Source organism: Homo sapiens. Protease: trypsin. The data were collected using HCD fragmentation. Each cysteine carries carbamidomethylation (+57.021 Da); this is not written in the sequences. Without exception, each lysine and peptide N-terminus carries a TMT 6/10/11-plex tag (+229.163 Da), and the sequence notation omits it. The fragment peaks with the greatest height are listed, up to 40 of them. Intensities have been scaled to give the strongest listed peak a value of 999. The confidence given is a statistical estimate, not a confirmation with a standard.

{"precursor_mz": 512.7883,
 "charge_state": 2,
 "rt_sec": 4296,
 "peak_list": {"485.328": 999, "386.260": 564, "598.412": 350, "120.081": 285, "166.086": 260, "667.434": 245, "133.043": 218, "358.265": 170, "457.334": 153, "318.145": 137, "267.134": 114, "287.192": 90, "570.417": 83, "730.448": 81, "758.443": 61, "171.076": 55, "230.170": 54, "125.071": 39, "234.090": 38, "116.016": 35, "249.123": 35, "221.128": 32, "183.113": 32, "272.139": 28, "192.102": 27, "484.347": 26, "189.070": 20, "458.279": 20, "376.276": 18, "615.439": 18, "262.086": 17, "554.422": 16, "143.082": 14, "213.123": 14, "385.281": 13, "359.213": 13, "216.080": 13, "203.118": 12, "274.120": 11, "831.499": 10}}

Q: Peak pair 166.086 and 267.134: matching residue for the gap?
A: gap=101.048; residue=threonine (T); residue mass=101.048

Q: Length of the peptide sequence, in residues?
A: Length: 7 residues.

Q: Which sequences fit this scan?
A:
- GVVLCTF (near certain)

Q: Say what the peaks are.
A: b3 = 485.328; b2 = 386.260; b4 = 598.412; imm F = 120.081; y1 = 166.086; imm C(cam) = 133.043; a2 = 358.265; a3 = 457.334; y2 = 267.134; b1 = 287.192; a4 = 570.417; a5 = 730.448; b5 = 758.443; cleaved tag = 230.170; int(CT-CO) = 234.090; y2-H2O = 249.123; int(CT) = 262.086; int(LC) = 274.120

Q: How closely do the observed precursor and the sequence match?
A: -0.5 ppm, based on a calculated m/z of 512.7886.

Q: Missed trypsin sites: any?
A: Count: 0.

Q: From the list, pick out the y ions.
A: y1 and y2.